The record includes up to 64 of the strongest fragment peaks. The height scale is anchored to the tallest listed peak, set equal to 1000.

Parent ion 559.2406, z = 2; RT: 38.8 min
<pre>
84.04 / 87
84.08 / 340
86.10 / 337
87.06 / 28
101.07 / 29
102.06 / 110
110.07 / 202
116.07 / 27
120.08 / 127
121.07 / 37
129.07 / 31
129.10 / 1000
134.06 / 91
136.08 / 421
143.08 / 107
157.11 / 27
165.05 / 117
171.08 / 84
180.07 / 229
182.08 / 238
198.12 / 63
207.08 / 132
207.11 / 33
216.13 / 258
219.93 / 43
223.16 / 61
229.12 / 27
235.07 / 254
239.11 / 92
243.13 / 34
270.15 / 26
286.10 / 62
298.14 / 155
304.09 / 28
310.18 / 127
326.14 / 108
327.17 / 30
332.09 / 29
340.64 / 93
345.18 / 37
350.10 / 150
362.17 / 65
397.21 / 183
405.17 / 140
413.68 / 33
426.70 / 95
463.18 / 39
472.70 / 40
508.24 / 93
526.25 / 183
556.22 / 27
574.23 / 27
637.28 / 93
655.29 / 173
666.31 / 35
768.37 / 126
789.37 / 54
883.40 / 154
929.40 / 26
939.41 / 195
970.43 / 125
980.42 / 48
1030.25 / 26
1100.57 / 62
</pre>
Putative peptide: M[Oxidation]SDLEESKY (secure)
Monoisotopic mass: 1116.4645 Da
Mass error: +1.9 ppm
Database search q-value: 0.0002
Protein: AMP deaminase 2 (AMPD2, Q01433)
Residues: 472-480
Species: Homo sapiens
Observed mass: 1116.467 Da
Ions assigned:
<pre>
84.04 / 87 "E-H2O immonium"
84.08 / 340 "K-NH3 immonium"
86.10 / 337 "L/I immonium"
87.06 / 28 "n/a"
101.07 / 29 "n/a"
102.06 / 110 "E immonium"
110.07 / 202 "n/a"
116.07 / 27 "n/a"
120.08 / 127 "n/a"
121.07 / 37 "n/a"
129.07 / 31 "n/a"
129.10 / 1000 "n/a"
134.06 / 91 "n/a"
136.08 / 421 "Y immonium"
143.08 / 107 "n/a"
157.11 / 27 "n/a"
165.05 / 117 "n/a"
171.08 / 84 "b_2-CH4SO"
180.07 / 229 "n/a"
182.08 / 238 "y_1"
198.12 / 63 "n/a"
207.08 / 132 "a_2"
207.11 / 33 "n/a"
216.13 / 258 "n/a"
219.93 / 43 "n/a"
223.16 / 61 "n/a"
229.12 / 27 "n/a"
235.07 / 254 "b_2"
239.11 / 92 "n/a"
243.13 / 34 "n/a"
270.15 / 26 "n/a"
286.10 / 62 "b_3-CH4SO"
298.14 / 155 "n/a"
304.09 / 28 "n/a"
310.18 / 127 "y_2"
326.14 / 108 "n/a"
327.17 / 30 "internal-ESK-H2O"
332.09 / 29 "b_3-H2O"
340.64 / 93 "n/a"
345.18 / 37 "internal-ESK"
350.10 / 150 "b_3"
362.17 / 65 "n/a"
397.21 / 183 "y_3"
405.17 / 140 "n/a"
413.68 / 33 "n/a"
426.70 / 95 "n/a"
463.18 / 39 "b_4"
472.70 / 40 "n/a"
508.24 / 93 "y_4-H2O"
526.25 / 183 "y_4"
556.22 / 27 "n/a"
574.23 / 27 "n/a"
637.28 / 93 "y_5-H2O"
655.29 / 173 "y_5"
666.31 / 35 "n/a"
768.37 / 126 "y_6"
789.37 / 54 "n/a"
883.40 / 154 "y_7"
929.40 / 26 "n/a"
939.41 / 195 "n/a"
970.43 / 125 "y_8"
980.42 / 48 "n/a"
1030.25 / 26 "n/a"
1100.57 / 62 "n/a"
</pre>

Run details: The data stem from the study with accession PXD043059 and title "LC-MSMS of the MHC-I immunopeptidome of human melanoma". Sample from Homo sapiens. Conditions of this sample: extract: MHC class I immunoprecipitated peptides. No enzymatic digestion preceded the measurement of these peptides. Note that the instrument was orbitrap.